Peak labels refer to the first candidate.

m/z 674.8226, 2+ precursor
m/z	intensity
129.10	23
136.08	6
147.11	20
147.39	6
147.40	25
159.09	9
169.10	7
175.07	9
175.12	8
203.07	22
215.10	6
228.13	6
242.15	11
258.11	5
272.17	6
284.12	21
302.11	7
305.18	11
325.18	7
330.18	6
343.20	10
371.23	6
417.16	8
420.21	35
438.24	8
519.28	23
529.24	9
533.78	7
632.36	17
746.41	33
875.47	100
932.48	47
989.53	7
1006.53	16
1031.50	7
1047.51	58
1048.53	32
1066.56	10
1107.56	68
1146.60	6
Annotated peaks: y9 (1047.51), y8 (932.48), y4 (420.21), y7 (746.41), y1-H2O (129.10), y5 (519.28), b2 (203.07), b3-H2O (284.12), y1 (147.11), y6 (632.36), y3 (305.18), imm W (159.09), a2 (175.07), internal-DWNL (529.24), b4 (417.16), internal-NL (228.13), internal-VD (215.10)
Proposed peptide: DSVDWNLVDASK
ID confidence: 99%
PTMs: none
Molecular formula: C58H89N15O22
Calculated monoisotopic mass: 1347.6307 Da
Precursor mass error: -0.0 ppm
Bonds covered: 9 of 11
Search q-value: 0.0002

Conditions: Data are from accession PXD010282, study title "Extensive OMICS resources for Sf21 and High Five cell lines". The study covers Spodoptera frugiperda and Trichoplusia ni. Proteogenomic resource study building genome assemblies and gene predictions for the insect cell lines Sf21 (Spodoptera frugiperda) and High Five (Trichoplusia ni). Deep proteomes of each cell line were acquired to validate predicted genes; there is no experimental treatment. Recorded for this sample: strain: High Five; material: cells; extract: tryptic peptides, high pH reversed-phase prefractionated; method: MaxQuant Andromeda peak list, HCD FTMS. The digest was prepared with trypsin. Peaks come from MaxQuant's processed lists, in which most multiply charged fragments are given as 1+.